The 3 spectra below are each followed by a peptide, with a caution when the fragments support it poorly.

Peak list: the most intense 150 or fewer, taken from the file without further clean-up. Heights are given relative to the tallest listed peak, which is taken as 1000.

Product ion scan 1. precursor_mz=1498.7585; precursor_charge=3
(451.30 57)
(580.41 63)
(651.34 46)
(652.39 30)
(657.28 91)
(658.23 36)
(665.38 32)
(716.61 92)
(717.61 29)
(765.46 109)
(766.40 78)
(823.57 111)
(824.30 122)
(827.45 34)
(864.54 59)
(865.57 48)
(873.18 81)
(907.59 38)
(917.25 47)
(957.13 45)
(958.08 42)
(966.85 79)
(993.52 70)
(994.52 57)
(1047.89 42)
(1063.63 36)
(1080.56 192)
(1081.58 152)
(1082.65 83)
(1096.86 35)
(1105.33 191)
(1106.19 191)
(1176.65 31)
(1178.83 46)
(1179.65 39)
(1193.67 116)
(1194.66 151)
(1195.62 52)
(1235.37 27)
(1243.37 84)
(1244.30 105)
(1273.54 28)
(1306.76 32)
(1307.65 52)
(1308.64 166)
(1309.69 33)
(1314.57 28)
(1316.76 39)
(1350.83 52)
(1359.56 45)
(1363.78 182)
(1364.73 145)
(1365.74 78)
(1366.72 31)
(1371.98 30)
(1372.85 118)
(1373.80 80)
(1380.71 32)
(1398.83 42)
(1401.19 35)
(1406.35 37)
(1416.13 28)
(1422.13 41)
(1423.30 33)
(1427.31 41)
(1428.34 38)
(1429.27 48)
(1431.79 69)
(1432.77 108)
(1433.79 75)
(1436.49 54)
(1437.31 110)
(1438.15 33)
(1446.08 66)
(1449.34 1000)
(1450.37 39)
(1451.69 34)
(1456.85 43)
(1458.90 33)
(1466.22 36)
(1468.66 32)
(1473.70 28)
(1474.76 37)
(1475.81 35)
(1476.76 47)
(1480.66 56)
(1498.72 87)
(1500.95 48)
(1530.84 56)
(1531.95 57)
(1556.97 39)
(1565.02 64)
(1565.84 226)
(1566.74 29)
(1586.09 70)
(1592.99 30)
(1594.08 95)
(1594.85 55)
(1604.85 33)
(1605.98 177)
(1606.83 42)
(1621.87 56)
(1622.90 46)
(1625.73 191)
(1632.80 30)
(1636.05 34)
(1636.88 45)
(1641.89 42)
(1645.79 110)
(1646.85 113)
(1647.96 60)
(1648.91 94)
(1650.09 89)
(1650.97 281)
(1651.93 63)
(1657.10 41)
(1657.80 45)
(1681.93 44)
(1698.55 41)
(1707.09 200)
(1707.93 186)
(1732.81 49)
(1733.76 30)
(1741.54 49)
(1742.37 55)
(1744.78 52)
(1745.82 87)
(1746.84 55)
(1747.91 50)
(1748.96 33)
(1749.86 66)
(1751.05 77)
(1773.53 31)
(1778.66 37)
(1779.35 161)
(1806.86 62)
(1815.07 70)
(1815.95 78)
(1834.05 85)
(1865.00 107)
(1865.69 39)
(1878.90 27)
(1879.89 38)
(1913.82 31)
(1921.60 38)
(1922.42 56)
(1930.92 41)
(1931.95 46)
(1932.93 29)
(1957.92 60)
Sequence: (tmtpro)-YTEEGK(tmtpro)DVDVSVYDFEEEQQEGLLSEVNAEK(tmtpro) via the M+3 peak (prob. 0.65); alternatively (tmtpro)-YTEEGK(tmtpro)DVDVSVYDFEEEQQEGLLSEVN(deam)AEK(tmtpro) via the M+2 peak (prob. 0.15); alternatively (tmtpro)-YTEEGK(tmtpro)DVDVSVYDFEEEQQ(deam)EGLLSEVNAEK(tmtpro) via the M+2 peak (prob. 0.15); alternatively (tmtpro)-YTEEGK(tmtpro)DVDVSVYDFEEEQ(deam)QEGLLSEVNAEK(tmtpro) via the M+2 peak (prob. 0.05)
The 1 Da shift has two readings: isotope or deamidation.
Source protein: Transcriptional repressor CTCF (CTCF, P49711)
Protein positions: 214-244
Protein's organism: Homo sapiens
Assignments (best match):
y7: 1080.56
b14 2+: 1105.33
y10: 1363.78
y29 3+: 1308.64
y7 isotope: 1081.58
y10 isotope: 1364.73
y8: 1193.67
b9 isotope: 1646.85
b9 2+: 823.57
b9: 1645.79
y4: 765.46
b7 2+: 716.61
b16 2+: 1243.37
b10 2+: 873.18
y6: 993.52
b7: 1431.79
b25 2+: 1749.86
y2: 580.41
y5: 864.54
y1: 451.30
y6 isotope: 994.52
y3: 651.34
b6: 1316.76
b4: 827.45
y9: 1306.76
y8-NH3: 1176.65

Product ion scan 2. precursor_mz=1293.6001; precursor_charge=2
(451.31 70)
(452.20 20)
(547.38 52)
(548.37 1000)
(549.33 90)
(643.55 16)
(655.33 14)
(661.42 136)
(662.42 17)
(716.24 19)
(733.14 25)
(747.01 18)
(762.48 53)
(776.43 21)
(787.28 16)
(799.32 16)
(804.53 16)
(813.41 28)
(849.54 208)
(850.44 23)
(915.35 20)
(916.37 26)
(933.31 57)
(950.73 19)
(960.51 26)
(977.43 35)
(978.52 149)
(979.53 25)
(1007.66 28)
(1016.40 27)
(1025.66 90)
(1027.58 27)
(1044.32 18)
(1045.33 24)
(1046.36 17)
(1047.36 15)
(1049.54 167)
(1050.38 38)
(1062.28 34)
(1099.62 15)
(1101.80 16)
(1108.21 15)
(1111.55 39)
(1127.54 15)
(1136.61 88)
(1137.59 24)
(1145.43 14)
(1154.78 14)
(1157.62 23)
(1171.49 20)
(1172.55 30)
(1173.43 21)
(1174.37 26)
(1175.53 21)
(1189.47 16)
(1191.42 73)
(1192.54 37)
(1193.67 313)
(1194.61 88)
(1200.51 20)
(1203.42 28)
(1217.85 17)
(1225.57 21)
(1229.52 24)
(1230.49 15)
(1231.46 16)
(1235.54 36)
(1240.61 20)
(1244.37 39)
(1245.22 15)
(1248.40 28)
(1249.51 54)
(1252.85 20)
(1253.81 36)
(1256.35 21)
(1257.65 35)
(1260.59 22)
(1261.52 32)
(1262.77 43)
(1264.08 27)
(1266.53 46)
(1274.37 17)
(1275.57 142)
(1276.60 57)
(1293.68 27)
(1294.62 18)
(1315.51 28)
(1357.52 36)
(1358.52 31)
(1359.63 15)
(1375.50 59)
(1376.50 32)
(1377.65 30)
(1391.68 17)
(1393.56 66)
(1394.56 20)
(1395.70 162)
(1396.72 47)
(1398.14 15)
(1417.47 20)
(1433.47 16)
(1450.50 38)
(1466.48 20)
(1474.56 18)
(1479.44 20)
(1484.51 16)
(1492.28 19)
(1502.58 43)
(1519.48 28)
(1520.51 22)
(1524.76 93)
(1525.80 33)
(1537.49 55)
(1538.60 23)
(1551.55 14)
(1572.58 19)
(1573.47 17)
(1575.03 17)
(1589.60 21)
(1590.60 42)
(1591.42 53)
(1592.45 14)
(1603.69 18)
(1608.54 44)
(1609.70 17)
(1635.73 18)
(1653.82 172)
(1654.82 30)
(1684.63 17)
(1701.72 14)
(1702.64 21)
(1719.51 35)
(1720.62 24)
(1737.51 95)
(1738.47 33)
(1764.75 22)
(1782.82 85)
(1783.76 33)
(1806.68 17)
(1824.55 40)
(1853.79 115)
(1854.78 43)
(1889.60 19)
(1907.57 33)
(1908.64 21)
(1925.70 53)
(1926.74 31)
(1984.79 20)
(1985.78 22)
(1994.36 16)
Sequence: ADNC(mmts)SPVAEEETTGSAESTLPK(tmtpro) (prob. 0.99)
Source protein: Protein TANC1 (TANC1, Q9C0D5)
Protein positions: 266-287
Protein's organism: Homo sapiens
Assignments:
y2: 548.37
y9: 1193.67
y5: 849.54
y13: 1653.82
y7: 1049.54
y11: 1395.70
y6: 978.52
b12-NH3: 1275.57
y3: 661.42
y15: 1853.79
b17: 1737.51
y12: 1524.76
y17 2+: 1025.66
y2 isotope: 549.33
y8: 1136.61
y9 isotope: 1194.61
y14: 1782.82
b11: 1191.42
y1: 451.31
b13: 1393.56
b13-H2O: 1375.50
b9: 933.31
b15: 1537.49
y4: 762.48
b19: 1925.70
y11 isotope: 1396.72
b16: 1608.54
y15 isotope: 1854.78
b16-H2O: 1590.60
y7 isotope: 1050.38
b14: 1450.50
b11 isotope: 1192.54
b17-H2O: 1719.51
b10: 1062.28
y12 isotope: 1525.80
b17 isotope: 1738.47
y14 isotope: 1783.76
b19 isotope: 1926.74
y13 isotope: 1654.82
b15-H2O: 1519.48
y6-H2O: 960.51
b9-NH3: 916.37
b11-NH3: 1174.37
y6 isotope: 979.53
b7: 733.14
y8 isotope: 1137.59
b10-NH3: 1045.33
b15 isotope: 1538.60
y5 isotope: 850.44
y14-H2O: 1764.75
b9-H2O: 915.35
b13 isotope: 1394.56
y1 isotope: 452.20
b10-NH3 isotope: 1046.36
y3 isotope: 662.42
b16 isotope: 1609.70

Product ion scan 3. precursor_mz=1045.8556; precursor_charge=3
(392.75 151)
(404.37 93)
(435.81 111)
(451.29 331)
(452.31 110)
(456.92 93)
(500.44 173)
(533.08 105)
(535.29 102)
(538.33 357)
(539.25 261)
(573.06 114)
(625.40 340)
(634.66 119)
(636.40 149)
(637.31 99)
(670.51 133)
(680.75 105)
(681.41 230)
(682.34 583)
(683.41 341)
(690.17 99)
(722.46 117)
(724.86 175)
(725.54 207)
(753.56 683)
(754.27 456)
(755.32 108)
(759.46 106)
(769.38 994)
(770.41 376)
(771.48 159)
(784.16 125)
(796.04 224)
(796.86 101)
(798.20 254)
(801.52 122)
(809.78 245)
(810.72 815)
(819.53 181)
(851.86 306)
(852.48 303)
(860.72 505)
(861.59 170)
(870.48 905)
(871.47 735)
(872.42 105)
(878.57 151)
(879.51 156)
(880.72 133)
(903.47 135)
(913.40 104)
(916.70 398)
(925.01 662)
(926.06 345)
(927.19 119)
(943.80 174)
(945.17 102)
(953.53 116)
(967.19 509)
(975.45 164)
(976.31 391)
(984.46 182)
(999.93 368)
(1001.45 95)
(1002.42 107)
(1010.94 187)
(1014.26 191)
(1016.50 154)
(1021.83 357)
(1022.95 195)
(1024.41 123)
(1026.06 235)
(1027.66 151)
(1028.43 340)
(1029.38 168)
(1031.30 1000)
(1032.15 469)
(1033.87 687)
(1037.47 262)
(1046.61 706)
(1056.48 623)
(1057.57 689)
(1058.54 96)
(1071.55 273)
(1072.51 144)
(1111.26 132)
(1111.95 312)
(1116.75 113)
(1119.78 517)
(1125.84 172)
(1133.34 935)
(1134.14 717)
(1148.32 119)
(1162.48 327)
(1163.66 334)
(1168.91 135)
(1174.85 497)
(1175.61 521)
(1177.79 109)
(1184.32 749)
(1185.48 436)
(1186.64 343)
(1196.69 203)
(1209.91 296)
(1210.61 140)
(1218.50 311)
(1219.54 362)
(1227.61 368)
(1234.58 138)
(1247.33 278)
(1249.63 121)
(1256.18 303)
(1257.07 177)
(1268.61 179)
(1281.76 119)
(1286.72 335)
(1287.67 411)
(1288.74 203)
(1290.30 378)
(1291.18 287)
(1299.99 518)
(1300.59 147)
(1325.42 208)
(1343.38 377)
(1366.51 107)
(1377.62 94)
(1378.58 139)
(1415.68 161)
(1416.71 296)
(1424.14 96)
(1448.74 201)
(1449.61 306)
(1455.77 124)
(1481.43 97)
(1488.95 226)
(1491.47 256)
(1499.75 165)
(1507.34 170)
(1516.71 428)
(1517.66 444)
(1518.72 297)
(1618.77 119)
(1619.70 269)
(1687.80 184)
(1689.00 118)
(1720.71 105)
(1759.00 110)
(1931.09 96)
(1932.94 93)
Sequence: (tmtpro)-VEHNQSYSQAGITETEWTSGSSK(tmtpro) via the M+1 peak (prob. 0.85)
Source protein: Lamina-associated polypeptide 2, isoforms beta/gamma (TMPO, P42167)
Protein positions: 217-239
Protein's organism: Homo sapiens
Assignments:
y5: 769.38
b17 2+: 1133.34
y6: 870.48
b11 2+: 753.56
b14 2+: 925.01
y7: 1056.48
y4: 682.34
b13 2+: 860.72
y11 isotope: 1517.66
y11: 1516.71
y5 isotope: 770.41
y2: 538.33
y4 isotope: 683.41
y3: 625.40
y9: 1286.72
y1: 451.29
b7: 1162.48
y18 2+: 1111.95
b12 2+: 809.78
b10: 1448.74
y9-H2O: 1268.61
b10 2+: 724.86
b6 2+: 500.44
b15 2+: 975.45
y10: 1415.68
y14 2+: 879.51
b4 2+: 392.75
b8: 1249.63
b12: 1618.77
y6 2+: 435.81
y1 isotope: 452.31
b9: 1377.62
b5 2+: 456.92
b1: 404.37

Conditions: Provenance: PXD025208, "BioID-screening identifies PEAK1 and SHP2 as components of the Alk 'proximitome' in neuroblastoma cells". Material from Homo sapiens was analysed. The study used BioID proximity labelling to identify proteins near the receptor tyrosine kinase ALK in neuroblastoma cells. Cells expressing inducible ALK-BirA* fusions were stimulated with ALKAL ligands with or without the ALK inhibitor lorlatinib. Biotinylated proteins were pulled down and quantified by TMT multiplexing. Experimental condition: strain: neuroblastoma cell line expressing inducible ALK-BirA*; material: cells; extract: streptavidin pull-down of biotinylated proteins. Digestion was done with trypsin. Acquired on Orbitrap Fusion Lumos with CID. Fragment tolerance: 0.5 m/z.